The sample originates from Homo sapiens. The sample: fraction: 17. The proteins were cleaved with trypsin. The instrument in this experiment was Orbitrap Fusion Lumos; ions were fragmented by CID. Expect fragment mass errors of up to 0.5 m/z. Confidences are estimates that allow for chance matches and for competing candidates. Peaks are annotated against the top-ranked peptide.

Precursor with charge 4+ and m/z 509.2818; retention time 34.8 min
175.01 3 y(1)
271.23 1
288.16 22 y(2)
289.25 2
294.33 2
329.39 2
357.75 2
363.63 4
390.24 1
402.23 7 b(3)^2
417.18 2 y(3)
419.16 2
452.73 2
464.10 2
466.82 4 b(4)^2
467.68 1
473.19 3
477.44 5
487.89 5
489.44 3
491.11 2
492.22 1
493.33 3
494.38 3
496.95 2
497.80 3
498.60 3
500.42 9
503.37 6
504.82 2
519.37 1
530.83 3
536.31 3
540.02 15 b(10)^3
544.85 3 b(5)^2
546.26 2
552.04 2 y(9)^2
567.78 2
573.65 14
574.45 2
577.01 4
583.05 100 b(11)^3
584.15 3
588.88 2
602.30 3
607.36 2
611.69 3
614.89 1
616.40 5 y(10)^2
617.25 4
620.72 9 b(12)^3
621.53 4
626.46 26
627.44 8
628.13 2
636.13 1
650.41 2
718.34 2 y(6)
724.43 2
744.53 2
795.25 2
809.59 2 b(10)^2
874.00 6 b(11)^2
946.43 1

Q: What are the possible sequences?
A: [TMT6plex]-K[TMT6plex]SEERPMTAEELR, 0.99

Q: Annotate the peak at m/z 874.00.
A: The ion b(11)^2 gives the peak at m/z 874.00; it corresponds to the first 11 residues (KSEERPMTAEE), charge 2+.

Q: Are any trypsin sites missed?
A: 1 missed: after K1.